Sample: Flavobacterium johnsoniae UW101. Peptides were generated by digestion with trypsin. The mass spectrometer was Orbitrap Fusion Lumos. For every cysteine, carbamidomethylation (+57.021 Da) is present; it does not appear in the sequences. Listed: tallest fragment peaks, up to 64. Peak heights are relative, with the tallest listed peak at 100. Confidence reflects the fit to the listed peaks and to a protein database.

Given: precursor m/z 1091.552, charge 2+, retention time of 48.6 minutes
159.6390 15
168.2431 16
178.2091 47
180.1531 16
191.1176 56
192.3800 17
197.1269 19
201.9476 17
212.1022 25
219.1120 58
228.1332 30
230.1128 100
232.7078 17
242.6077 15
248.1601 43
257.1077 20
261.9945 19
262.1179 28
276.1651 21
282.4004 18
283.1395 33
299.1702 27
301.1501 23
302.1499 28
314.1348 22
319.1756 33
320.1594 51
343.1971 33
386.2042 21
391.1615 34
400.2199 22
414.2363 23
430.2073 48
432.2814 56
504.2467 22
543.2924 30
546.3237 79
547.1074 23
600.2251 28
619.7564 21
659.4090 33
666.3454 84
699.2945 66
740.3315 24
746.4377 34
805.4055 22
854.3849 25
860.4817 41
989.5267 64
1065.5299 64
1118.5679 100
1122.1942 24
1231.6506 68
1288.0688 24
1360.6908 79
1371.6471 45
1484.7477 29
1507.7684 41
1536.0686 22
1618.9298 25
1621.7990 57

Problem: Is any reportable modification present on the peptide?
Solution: No modifications to list.

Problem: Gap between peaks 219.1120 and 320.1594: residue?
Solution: The gap is 101.0474, which matches threonine (T), residue mass 101.0477.

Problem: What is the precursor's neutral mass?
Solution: Multiplying (m/z − 1.00728) by 2 gives a neutral mass of 2181.089 Da.

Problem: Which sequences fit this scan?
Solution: FATQLNFEIEENSLNAITK
Posterior probability: 0.99
Lower-ranked matches: none found

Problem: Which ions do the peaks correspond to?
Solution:
y10	1118.5679
internal TQ	230.1128
y12	1360.6908
y5	546.3237
y11	1231.6506
y9	989.5267
b2	219.1120
y14	1621.7990
a2	191.1176
y4	432.2814
b3	320.1594
b4-H2O	430.2073
y2	248.1601
y8	860.4817
y13	1507.7684
y7	746.4377
internal NFE	391.1615
y6	659.4090
internal TQL	343.1971
internal ATQ-H2O	283.1395
b5-H2O	543.2924
internal LN	228.1332
internal NF	262.1179
b3-H2O	302.1499
internal LNA	299.1702
internal TQ-H2O	212.1022
internal ATQ	301.1501
internal ATQL	414.2363
internal LNFE	504.2467
internal NAIT	400.2199
internal SLNA	386.2042